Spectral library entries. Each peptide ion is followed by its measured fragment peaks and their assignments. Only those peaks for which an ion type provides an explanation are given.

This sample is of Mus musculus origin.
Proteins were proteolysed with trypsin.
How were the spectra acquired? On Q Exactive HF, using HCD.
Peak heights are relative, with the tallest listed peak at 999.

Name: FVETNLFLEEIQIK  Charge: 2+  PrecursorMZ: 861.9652
<peaks>
(120.08, 999) imm(F)
(129.10, 100) y(1)-H2O
(130.09, 67) y(1)-NH3
(147.11, 130) y(1)
(216.10, 76) TN internal
(219.15, 938) a(2)
(242.15, 108) IQ internal
(247.14, 423) b(2)
(259.09, 60) EE internal
(260.19, 87) y(2)
(261.16, 89) LF internal
(329.18, 67) TNL internal
(370.24, 129) y(3)-H2O
(371.23, 103) y(3)-NH3
(372.18, 123) LEE internal
(376.18, 85) b(3)
(388.25, 170) y(3)
(458.22, 72) ETNL internal
(500.24, 64) EEIQ internal
(501.34, 159) y(4)
(519.24, 83) FLEE internal
(630.38, 110) y(5)
(759.42, 167) y(6)
(872.50, 235) y(7)
(1019.57, 272) y(8)
(1132.65, 81) y(9)
(1246.69, 66) y(10)
(1476.78, 61) y(12)
</peaks>
Match probability: 99%